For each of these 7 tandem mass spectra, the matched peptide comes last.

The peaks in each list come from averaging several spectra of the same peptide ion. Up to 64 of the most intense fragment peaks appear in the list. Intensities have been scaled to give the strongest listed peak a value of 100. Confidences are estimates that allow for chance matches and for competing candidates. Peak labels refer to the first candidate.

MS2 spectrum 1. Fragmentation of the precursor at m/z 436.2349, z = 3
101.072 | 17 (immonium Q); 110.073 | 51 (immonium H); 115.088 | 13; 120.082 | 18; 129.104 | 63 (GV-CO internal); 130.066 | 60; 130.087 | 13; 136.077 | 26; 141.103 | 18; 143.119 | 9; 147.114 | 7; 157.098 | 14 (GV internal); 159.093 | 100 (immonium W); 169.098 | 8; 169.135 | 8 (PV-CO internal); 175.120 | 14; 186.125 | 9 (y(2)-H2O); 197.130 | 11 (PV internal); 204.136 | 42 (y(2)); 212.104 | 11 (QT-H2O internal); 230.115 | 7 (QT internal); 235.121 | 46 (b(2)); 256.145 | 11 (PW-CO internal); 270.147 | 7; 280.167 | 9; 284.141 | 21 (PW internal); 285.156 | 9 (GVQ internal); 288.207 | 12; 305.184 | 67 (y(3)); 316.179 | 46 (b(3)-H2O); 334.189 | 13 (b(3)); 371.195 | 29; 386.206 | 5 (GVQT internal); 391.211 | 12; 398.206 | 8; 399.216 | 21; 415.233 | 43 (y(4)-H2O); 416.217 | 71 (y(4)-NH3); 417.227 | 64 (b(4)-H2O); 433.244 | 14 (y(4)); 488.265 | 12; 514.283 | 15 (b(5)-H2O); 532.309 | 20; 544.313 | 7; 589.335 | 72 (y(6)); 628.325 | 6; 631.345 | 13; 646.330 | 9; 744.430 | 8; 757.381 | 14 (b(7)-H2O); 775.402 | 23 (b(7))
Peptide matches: {"HPVTPWGVQTKG": "secure"}

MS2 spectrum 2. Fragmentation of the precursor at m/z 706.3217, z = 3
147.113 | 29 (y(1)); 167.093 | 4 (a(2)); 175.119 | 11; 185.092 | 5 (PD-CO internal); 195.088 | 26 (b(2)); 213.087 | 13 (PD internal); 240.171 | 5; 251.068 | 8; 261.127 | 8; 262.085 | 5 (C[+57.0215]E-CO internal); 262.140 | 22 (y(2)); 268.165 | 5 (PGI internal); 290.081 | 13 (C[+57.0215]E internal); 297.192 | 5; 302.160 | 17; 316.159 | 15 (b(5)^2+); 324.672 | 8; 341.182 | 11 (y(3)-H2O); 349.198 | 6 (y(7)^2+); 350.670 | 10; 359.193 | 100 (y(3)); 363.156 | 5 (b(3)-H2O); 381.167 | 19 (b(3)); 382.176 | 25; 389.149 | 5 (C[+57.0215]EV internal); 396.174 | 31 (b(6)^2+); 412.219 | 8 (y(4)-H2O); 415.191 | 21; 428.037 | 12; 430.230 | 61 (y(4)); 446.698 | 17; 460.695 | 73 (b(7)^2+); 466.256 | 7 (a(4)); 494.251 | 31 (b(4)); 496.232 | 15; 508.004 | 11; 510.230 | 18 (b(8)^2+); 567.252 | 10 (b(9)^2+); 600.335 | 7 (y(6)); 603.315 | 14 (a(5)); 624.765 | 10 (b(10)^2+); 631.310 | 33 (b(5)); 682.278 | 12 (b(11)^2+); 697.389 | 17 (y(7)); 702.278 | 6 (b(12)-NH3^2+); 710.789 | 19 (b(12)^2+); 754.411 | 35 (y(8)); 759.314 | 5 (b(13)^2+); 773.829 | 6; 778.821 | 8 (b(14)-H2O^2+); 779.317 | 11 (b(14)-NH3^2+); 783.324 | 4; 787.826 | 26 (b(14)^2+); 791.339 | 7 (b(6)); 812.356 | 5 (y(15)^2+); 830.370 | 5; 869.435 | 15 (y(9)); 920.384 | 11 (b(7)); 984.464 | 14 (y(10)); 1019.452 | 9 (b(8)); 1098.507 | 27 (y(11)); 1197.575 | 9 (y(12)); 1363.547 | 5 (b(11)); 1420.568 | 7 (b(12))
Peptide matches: {"HGWLHC[+57.0215]EVNDDGPGIAPDK": "secure"}

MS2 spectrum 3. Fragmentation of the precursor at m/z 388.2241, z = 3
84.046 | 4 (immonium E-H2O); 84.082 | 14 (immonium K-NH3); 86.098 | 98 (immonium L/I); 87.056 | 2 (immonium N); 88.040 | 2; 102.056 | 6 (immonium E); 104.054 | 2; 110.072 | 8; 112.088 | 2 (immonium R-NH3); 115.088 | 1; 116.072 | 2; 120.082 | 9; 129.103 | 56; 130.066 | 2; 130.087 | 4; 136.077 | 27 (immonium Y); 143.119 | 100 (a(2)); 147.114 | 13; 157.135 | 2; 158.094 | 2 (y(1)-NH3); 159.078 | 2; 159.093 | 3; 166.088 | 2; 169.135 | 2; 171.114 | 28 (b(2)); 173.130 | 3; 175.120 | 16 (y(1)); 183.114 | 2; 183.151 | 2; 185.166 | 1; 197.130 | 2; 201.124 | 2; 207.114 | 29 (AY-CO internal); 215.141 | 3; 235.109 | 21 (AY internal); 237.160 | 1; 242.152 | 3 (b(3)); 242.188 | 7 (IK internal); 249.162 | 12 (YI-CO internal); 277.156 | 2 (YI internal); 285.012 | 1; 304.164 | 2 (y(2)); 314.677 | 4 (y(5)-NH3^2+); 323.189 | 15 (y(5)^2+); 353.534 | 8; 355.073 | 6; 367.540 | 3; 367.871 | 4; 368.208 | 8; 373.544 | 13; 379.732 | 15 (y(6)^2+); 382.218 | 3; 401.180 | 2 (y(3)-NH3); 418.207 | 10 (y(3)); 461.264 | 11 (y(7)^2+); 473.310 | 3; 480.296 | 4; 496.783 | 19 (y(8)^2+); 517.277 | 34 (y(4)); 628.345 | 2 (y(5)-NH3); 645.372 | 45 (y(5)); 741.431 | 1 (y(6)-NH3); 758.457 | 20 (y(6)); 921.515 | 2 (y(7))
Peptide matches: {"GLAYIKVNER": "secure"}

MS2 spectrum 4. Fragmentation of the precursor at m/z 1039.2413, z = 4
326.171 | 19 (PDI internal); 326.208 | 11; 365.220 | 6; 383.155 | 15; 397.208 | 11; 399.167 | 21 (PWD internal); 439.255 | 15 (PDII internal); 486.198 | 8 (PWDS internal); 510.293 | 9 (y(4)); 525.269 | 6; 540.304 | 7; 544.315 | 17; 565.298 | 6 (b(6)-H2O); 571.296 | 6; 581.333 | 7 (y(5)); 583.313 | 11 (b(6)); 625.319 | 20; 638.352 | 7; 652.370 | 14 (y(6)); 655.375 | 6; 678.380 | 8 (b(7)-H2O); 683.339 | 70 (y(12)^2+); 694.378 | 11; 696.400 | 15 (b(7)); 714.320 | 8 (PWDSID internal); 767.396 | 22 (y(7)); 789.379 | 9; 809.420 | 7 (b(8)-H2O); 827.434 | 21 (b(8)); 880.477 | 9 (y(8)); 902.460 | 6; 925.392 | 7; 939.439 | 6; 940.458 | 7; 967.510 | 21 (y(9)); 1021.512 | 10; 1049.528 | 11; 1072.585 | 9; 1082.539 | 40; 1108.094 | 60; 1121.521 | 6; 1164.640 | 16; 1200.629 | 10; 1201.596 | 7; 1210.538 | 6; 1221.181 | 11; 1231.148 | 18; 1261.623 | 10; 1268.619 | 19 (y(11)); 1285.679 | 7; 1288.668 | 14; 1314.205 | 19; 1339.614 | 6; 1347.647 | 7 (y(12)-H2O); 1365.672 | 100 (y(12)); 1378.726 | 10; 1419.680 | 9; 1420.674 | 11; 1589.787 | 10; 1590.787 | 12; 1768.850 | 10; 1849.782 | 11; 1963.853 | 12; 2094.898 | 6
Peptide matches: {"GVTPDIIMPTGNEETETGEKFEDNALPWDSIDAATYVK": "probable"}

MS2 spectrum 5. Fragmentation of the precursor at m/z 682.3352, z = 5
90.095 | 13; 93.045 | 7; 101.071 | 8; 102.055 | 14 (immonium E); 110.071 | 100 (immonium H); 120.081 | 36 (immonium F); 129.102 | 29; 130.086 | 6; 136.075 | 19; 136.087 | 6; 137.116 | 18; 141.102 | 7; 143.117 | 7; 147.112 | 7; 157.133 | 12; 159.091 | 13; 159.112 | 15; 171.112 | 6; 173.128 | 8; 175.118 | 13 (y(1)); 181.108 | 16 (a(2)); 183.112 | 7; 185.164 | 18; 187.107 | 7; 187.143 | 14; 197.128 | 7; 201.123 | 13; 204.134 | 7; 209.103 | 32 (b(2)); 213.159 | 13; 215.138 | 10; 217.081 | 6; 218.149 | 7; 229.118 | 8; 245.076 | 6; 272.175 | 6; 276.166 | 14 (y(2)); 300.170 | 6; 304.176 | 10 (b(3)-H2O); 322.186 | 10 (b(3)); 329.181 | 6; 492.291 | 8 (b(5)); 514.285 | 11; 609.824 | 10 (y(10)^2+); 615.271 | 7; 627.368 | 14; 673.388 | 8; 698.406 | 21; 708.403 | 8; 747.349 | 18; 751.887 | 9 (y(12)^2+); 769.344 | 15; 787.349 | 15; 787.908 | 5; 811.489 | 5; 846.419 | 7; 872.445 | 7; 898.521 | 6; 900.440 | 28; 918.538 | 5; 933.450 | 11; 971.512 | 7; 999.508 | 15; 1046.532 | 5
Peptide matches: {"HAIVAITEHMC[+57.0215]DVDELAHFIEKETGRETR": "probable"}

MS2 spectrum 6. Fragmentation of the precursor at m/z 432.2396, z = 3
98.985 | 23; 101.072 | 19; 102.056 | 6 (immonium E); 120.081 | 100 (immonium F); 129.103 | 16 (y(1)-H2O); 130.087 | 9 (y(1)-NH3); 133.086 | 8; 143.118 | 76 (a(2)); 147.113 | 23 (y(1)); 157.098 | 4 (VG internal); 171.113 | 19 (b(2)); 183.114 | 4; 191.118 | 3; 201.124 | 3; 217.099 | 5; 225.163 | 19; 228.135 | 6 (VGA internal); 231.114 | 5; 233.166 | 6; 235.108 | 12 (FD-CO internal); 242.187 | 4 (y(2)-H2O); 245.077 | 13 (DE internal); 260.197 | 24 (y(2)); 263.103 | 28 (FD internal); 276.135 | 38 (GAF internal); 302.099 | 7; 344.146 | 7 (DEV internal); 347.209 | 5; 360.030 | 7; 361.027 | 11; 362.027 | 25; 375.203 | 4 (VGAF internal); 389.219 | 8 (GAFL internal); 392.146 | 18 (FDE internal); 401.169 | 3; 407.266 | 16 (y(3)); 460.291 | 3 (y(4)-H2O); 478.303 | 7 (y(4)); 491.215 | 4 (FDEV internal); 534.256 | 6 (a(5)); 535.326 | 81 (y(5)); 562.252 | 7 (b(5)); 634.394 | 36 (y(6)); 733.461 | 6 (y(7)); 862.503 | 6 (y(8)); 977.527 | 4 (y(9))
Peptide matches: {"GLFDEVVGAFLK": "secure"}

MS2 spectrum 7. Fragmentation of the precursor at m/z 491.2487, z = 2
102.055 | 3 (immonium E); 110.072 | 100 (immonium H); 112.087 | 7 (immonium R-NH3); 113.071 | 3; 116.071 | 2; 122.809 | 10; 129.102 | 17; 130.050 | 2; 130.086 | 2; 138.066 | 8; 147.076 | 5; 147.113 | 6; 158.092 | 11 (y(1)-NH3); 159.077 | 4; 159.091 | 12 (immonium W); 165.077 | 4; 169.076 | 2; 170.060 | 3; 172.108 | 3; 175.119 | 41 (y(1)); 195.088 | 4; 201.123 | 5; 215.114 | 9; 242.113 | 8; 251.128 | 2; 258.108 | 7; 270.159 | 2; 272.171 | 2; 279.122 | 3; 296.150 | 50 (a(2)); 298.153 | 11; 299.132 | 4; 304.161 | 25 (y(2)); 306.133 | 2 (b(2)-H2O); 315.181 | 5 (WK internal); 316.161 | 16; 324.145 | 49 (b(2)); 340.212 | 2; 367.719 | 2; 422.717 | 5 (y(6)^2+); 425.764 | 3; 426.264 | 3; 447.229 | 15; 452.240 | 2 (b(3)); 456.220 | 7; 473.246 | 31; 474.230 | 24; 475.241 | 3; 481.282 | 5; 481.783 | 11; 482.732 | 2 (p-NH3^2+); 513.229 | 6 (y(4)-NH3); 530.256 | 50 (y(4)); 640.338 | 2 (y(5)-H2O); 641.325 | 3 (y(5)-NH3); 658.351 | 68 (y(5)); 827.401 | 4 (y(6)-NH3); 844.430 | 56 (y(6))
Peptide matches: {"HWKPEER": "secure"}

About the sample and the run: Origin (species): Escherichia coli. MS2 fragmentation method: HCD.